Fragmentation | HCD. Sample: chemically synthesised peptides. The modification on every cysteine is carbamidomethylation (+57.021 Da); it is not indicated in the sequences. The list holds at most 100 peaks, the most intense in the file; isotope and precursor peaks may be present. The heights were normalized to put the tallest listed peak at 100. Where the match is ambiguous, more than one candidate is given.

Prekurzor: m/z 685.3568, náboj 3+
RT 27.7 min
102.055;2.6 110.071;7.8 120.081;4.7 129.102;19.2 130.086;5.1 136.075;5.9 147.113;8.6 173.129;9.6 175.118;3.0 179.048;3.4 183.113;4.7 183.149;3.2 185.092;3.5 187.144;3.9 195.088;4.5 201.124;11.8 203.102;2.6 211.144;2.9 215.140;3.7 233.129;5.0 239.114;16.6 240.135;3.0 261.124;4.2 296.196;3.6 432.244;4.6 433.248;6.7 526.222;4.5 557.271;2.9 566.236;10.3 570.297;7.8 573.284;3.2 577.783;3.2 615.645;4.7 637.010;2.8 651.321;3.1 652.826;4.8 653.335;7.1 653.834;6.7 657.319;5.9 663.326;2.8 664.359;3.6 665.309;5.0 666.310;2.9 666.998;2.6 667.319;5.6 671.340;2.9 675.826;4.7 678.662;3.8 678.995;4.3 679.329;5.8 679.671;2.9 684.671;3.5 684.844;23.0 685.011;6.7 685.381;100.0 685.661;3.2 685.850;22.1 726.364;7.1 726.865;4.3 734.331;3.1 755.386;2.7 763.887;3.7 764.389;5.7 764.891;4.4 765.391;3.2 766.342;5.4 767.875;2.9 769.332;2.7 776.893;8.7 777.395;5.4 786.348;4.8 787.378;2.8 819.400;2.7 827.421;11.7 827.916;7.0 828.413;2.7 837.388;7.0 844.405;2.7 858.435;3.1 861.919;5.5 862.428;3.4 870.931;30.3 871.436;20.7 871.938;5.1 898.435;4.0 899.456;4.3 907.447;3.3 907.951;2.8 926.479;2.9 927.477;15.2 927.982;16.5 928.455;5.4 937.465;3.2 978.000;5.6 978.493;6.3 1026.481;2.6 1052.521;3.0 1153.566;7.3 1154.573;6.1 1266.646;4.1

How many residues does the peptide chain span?
It contains 20 residues.

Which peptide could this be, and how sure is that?
* VTISTTGQLTSKATVGSCSR (confidence 99%)

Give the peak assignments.
173.129: a2 | 175.118: y1 | 183.113: b2-H2O | 201.124: b2 | 296.196: b3-H2O | 566.236: y5 | 665.309: y6 | 666.310: y6 iso1 | 726.364: y14^2 | 726.865: y14^2 iso1 | 766.342: y7 | 767.875: y15-H2O^2 | 776.893: y15^2 | 777.395: y15^2 iso1 | 827.421: y16^2 | 827.916: y16^2 iso1 | 828.413: y16^2 iso2 | 837.388: y8 | 861.919: y17-H2O^2 | 862.428: y17-H2O^2 iso1 | 870.931: y17^2 | 871.436: y17^2 iso1 | 871.938: y17^2 iso2 | 927.477: y18^2 | 927.982: y18^2 iso1 | 978.000: y19^2 | 1052.521: y10 | 1153.566: y11 | 1154.573: y11 iso1 | 1266.646: y12

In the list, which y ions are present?
y1, y5, y6, y7, y8, y10, y11, y12, y14, y15, y16, y17, y18 and y19.

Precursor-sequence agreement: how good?
Calculated m/z 685.3564 implies an error of +0.6 ppm.